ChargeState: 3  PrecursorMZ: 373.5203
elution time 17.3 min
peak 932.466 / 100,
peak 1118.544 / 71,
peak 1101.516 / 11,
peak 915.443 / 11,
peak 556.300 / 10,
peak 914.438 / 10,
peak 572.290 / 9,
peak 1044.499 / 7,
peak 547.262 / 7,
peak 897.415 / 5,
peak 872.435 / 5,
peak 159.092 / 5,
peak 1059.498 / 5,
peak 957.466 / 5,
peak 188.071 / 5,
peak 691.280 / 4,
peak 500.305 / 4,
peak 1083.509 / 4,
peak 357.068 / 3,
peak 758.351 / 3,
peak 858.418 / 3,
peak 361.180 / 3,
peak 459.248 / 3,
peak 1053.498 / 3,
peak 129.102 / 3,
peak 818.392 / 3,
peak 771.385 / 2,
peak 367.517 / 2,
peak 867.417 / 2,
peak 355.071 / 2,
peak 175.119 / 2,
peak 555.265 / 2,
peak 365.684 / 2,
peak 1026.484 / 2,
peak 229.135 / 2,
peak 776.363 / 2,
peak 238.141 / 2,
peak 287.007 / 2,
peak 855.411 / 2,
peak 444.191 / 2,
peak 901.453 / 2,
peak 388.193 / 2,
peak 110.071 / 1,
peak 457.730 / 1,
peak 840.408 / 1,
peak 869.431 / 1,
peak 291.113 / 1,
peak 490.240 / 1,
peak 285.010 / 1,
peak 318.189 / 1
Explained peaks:
immonium W 159.092
b4++ 229.135
p-H2O+++ 367.517
b8++ 457.730
y3 490.240
y4 547.262
b5-NH3 555.265
b5 572.290
b7 758.351
y6 818.392
y7-NH3 957.466
y8-NH3 1044.499
p 1118.544
Ranked matches: {"GSRRDGERW": "near certain"}
Mods: none; Molecular formula: C45H71N19O15; Theoretical neutral mass: 1117.5377 Da; Precursor mass error: +1.2 ppm; Matched intensity: 35%; Backbone bonds with an ion: 6 of 8; From protein: GRB10-interacting GYF protein 2 (GIGYF2, Q6Y7W6); Organism: Homo sapiens

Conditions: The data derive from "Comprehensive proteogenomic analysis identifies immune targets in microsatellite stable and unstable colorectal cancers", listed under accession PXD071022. The sample under study is from Homo sapiens. Conditions of this sample: material: primary tumor tissue (colon); clinical group: colorectal adenocarcinoma; extract: HLA class I peptides (W6/32 immunoprecipitation). No protease digestion was performed before the peptides were measured. The experiment used Orbitrap Ascend as its mass spectrometer.